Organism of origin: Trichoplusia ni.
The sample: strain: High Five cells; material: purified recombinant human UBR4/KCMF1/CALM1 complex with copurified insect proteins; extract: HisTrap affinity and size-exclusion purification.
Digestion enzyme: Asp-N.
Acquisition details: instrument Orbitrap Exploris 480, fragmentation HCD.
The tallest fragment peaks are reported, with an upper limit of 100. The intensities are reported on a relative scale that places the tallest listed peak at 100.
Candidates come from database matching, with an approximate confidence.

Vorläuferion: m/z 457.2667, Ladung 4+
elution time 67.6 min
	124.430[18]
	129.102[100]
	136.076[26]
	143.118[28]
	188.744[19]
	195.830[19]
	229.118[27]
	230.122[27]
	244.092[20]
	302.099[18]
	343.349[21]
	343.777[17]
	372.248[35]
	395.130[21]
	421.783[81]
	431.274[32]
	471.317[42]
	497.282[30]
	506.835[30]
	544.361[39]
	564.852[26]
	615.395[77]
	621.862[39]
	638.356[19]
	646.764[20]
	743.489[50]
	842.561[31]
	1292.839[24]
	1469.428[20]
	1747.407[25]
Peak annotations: 431.274 is y4 | 544.361 is y5 +I | 615.395 is y6 +A | 743.489 is y7 +K | 372.248 is y7++ | 842.561 is y8 +V | 421.783 is y8++ | 471.317 is y9++ +V | 506.835 is y10++ +A | 621.862 is y12++ +DD | 244.092 is b2 +DQ | 302.099 is internal DDA
Best match: DQKLVDDAVVKAIGKRA, 99%
Mods: none | Elemental formula: C79H140N24O25 | Bond coverage: 9 of 16 | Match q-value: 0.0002 | Protein: Large ribosomal subunit protein eL6 (LOC113503104, A0A7E5WJ27) | Location: 230-246 | Taxon: Trichoplusia ni | Measured neutral mass: 1825.038 Da | Residues the ladder does not order: D1-Q2, K3-V5, G14-A17